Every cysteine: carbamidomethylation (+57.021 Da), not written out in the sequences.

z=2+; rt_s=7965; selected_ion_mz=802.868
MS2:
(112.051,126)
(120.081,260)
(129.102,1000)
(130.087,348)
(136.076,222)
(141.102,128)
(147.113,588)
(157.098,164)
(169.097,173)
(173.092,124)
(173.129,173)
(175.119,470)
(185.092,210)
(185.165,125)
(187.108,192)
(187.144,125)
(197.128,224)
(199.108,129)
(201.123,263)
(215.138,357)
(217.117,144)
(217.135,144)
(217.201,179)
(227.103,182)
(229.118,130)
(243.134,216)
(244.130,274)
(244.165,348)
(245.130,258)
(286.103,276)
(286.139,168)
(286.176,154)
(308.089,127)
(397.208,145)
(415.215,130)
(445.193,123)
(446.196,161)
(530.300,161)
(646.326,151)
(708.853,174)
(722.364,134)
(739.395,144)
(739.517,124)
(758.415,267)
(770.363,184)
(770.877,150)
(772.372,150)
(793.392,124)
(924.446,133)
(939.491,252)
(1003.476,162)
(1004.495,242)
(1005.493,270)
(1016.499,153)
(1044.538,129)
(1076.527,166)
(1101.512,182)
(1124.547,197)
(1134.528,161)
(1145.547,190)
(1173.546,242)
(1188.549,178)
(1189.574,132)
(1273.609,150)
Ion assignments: 157.098 a2 | 175.119 y1 | 185.092 b2 | 530.300 y6 | 758.415 y8 | 1016.499 y10 | 1145.547 y11 | 1273.609 y12
Peptide call: SPM[Oxidation]QEEEDLAAGVGR
Confidence: 90%
Also possible: none
PTMs: oxidation on M3 | Theoretical neutral mass: 1603.7148 Da | Matched intensity: 13% | Backbone bonds with an ion: 7 of 14 | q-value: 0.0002 | Source protein: Ubiquitin carboxyl-terminal hydrolase BAP1 (bap1, A1L2G3) | Position in protein: 373-387 | Organism: Danio rerio | Neutral mass: 1603.721 Da

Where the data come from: Sample source (organism): Danio rerio. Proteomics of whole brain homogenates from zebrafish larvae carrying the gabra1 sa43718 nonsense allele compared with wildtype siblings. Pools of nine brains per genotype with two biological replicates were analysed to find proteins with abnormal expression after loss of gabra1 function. Sample conditions: material: whole brain homogenate. Digestion enzyme: trypsin. Source instrument: Q Exactive.